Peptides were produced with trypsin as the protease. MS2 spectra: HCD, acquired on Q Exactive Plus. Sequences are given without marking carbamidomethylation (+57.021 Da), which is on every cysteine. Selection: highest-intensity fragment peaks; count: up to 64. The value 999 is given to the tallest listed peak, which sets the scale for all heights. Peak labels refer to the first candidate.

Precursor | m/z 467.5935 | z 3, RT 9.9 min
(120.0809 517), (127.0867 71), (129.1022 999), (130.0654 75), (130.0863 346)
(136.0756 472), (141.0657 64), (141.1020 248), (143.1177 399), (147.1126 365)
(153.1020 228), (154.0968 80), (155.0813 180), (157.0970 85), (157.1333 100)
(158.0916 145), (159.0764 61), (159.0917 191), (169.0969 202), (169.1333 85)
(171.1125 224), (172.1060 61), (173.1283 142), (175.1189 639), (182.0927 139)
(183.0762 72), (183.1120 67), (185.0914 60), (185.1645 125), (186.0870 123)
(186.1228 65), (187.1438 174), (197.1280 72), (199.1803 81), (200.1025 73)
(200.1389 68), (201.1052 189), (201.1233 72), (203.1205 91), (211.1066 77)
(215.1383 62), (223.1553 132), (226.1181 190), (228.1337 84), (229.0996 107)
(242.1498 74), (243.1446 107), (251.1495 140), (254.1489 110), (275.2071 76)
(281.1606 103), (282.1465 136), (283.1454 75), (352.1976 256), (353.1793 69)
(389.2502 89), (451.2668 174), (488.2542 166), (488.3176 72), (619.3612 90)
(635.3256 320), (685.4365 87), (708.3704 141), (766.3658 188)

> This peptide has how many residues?
Residues: 13.

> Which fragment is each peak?
* 147.1126 = y1 +K
* 275.2071 = y2 +K
* 389.2502 = y3 +N
* 488.3176 = y4 +V
* 619.3612 = y5 +M
* 200.1025 = b2 +QA
* 129.1022 = y1-H2O
* 130.0863 = y1-NH3
* 182.0927 = b2-H2O
* 183.0762 = b2-NH3
* 281.1606 = b3-H2O
* 282.1465 = b3-NH3
* 352.1976 = b4-H2O
* 353.1793 = b4-NH3
* 451.2668 = b5-H2O
* 172.1060 = a2
* 242.1498 = internal-AVA

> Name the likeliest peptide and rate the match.
QAVAVANQMVNKK (99%)

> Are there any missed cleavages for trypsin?
1, namely after K12.

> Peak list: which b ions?
b2.

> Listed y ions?
y1, y2, y3, y4 and y5.